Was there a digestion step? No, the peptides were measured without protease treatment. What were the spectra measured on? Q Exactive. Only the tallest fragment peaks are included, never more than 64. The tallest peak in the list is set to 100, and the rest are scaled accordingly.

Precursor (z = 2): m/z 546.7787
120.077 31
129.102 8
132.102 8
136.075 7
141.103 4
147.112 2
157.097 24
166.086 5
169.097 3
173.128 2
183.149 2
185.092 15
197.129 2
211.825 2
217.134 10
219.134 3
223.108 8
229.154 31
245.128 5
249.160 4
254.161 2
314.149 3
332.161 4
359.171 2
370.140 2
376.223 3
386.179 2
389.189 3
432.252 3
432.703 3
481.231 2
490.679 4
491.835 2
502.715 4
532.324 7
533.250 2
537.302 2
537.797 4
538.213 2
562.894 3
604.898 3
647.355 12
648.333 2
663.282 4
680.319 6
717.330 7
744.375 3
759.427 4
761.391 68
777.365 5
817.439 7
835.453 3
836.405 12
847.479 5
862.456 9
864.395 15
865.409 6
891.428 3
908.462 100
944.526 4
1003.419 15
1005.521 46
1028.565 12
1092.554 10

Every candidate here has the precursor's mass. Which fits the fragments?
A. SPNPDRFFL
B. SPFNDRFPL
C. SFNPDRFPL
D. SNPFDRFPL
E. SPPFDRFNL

Choose B, SPFNDRFPL.

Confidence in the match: 99%
Annotated peaks:
132.102  y_1
157.097  a_2
185.092  b_2
217.134  int PF-CO
229.154  y_2
245.128  int PF
314.149  b_3-H2O
332.161  b_3
359.171  b_6++
376.223  y_3
386.179  int NDR
432.703  b_7++
481.231  b_8++
532.324  y_4
533.250  int FNDR
647.355  y_5
717.330  b_6
744.375  y_6-NH3
761.391  y_6
777.365  int PFNDRF
836.405  a_7
864.395  b_7
891.428  y_7-NH3
908.462  y_7
1005.521  y_8
1092.554  parent